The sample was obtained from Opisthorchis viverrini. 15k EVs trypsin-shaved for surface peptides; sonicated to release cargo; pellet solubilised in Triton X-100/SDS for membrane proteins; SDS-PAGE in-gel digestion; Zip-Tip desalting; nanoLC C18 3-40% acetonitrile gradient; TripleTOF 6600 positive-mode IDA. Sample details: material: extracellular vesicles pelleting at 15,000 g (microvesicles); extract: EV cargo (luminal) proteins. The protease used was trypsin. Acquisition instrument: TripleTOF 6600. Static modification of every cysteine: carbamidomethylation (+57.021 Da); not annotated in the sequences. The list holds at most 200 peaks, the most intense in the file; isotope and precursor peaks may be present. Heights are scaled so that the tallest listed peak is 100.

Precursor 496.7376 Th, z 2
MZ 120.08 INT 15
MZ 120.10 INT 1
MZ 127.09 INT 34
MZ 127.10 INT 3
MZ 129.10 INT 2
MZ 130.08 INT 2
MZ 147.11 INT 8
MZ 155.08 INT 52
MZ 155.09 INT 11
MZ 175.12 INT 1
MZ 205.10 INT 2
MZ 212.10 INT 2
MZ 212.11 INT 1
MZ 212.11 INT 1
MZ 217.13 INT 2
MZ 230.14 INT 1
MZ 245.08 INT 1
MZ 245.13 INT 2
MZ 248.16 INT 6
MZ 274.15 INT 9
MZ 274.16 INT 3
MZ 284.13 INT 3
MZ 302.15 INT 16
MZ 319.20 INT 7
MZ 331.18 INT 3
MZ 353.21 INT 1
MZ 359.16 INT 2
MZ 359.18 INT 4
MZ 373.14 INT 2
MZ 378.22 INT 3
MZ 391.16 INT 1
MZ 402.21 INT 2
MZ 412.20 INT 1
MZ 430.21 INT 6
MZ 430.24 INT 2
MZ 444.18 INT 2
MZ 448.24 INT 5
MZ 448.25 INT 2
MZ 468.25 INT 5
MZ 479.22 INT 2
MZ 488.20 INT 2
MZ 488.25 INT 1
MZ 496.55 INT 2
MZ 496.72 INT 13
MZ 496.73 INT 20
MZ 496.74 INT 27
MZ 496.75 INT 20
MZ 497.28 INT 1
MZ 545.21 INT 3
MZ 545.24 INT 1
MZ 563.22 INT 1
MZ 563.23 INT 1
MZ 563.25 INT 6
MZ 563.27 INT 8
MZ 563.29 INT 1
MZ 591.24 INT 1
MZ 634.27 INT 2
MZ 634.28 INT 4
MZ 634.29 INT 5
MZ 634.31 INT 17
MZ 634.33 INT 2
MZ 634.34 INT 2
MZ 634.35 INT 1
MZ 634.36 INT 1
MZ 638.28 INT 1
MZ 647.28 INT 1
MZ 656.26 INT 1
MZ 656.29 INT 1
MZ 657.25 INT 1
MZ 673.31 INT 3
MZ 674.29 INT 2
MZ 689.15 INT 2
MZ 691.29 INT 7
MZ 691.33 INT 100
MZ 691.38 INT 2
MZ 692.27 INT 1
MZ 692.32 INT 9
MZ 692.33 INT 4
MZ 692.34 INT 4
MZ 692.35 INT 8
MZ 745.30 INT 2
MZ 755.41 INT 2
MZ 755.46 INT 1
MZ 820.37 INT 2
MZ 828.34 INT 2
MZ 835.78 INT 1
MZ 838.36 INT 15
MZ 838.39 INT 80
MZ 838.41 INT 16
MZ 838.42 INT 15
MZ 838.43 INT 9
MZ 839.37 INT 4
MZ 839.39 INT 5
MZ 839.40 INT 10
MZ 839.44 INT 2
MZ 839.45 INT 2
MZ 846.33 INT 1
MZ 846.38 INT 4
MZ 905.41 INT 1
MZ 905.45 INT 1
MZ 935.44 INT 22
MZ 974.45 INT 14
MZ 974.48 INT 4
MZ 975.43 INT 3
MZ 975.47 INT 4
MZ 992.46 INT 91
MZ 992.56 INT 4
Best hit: GPFGADEATK
Conf.: 0.99
Mods: none
Calculated mass: 991.4611 Da
Precursor mass error: -0.4 ppm
Intensity explained: 60%
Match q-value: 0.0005
Protein match: SCP domain-containing protein (T265_01092, A0A075A0W6)
Location: 70-79
Precursor neutral mass: 991.461 Da
Order not shown by the fragments: none
Peaks accounted for:
ion	m/z
imm F	120.08
a2	127.09
y1-H2O	129.10
y1	147.11
b2	155.08
y2-H2O	230.14
int(DE)	245.08
y2	248.16
a3	274.15
b3	302.15
y3	319.20
int(GADE)	373.14
int(FGAD)	391.16
a5	402.21
b5-H2O	412.20
b5	430.21
y4	448.24
b6	545.24
y5	563.27
y6	634.31
b7-H2O	656.26
y7-H2O	673.31
b7	674.29
y7	691.33
b8	745.30
y8-H2O	820.37
b9-H2O	828.34
y8	838.39
b9	846.38
y9	935.44
p	992.46